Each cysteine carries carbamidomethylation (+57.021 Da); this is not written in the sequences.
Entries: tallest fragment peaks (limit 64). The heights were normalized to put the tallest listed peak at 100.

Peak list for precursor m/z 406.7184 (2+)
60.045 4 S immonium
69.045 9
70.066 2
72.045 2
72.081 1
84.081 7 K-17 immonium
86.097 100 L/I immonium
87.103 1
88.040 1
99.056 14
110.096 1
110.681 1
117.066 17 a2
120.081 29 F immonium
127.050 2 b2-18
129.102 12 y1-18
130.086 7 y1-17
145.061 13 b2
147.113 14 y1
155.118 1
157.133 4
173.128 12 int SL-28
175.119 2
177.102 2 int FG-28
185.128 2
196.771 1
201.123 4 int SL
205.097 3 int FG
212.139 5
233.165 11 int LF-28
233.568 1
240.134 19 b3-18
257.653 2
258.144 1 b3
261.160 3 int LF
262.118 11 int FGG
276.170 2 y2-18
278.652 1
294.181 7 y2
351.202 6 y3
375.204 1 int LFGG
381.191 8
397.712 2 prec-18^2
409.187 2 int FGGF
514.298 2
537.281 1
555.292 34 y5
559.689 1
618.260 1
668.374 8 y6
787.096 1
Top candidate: GSLFGGFK
Match confidence: 99%
Not ruled out: none
Mods: none; Elemental formula: C39H57N9O10; Calculated monoisotopic mass: 811.4228 Da; Mass error: -0.7 ppm; Bond coverage: 5 of 7; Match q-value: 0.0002; Protein match: Enoyl reductase (ER) domain-containing protein (LOC127357745, A0A8P4GNS5)

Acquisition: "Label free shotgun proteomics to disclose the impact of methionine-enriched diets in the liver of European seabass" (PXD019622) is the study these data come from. Organism of origin: Dicentrarchus labrax. Experimental condition: material: liver; time: 85 days of feeding. Proteolysis: trypsin. Instrument: Q Exactive.